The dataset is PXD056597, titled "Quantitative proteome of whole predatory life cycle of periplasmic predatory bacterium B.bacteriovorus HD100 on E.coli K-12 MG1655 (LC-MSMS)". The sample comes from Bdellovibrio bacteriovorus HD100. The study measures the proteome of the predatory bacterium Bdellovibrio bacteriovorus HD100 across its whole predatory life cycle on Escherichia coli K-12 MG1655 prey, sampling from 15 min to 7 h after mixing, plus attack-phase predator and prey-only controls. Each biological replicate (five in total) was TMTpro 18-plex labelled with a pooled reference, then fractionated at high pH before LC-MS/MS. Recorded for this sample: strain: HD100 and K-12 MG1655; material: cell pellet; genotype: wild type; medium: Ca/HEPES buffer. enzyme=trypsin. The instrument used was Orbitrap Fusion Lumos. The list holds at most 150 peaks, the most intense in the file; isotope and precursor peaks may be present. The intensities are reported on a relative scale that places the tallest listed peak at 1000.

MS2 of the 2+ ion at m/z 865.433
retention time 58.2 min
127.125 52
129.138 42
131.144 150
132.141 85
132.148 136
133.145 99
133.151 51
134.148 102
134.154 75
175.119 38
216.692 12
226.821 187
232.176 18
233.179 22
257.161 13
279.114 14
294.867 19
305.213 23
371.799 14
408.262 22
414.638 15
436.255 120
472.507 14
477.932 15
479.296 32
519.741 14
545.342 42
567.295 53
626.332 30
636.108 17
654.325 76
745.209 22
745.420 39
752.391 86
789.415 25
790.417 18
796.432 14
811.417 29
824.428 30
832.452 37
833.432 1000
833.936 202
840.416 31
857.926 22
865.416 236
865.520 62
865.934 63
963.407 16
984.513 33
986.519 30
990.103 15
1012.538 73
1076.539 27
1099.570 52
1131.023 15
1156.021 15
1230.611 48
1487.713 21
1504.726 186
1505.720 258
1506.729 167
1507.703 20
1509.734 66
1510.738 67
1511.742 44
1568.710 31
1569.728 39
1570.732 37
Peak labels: precursor-CH4SO++ = 833.432; precursor-CH4SO++ isotope = 833.936; reporter ion = 131.144; reporter ion = 132.148; b1 = 436.255; reporter ion = 134.148; reporter ion = 133.145; reporter ion = 132.141; b3 = 654.325; reporter ion = 134.154; y10-CH4SO = 1012.538; b2 = 567.295; y11-CH4SO = 1099.570; reporter ion = 127.125; reporter ion = 133.151; y12-CH4SO = 1230.611; y5 = 545.342; reporter ion = 129.138; y7 = 745.420; y1 = 175.119; y8 = 832.452; a3 = 626.332; y10 = 1076.539; cleaved tag = 305.213; a1 = 408.262; y2-NH3 = 257.161
Peptide call: [+304.2071]-MMSPM[+15.9949]SAEATVVR
Probability correct: 0.99
Monoisotopic mass: 1728.8533 Da; Bond coverage: 7 of 12; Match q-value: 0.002; Source protein: Lon protease (lon, Q6MH16); Protein's organism: Bdellovibrio bacteriovorus; Residues the ladder does not order: P4-M5, A7-E8, A9-V12